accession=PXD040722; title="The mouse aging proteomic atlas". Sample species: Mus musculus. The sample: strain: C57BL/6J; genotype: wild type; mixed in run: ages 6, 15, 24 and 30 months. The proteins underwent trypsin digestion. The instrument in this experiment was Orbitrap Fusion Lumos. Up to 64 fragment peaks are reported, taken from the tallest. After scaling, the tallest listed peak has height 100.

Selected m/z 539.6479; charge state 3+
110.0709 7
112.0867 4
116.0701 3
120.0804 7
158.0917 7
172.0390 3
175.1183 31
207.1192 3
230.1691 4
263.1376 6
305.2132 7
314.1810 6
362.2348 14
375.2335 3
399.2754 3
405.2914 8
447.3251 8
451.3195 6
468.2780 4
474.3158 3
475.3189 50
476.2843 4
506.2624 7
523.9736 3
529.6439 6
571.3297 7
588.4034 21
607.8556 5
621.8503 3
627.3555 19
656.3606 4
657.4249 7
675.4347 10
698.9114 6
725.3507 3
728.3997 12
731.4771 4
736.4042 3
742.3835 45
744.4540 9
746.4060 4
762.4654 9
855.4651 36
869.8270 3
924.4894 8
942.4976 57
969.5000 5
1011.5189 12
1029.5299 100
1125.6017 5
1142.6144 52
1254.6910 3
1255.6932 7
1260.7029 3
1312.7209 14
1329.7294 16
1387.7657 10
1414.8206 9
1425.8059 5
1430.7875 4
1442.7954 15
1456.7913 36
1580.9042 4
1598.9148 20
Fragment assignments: no assignments
Suggested sequence: unidentified
Measured neutral mass: 1615.922 Da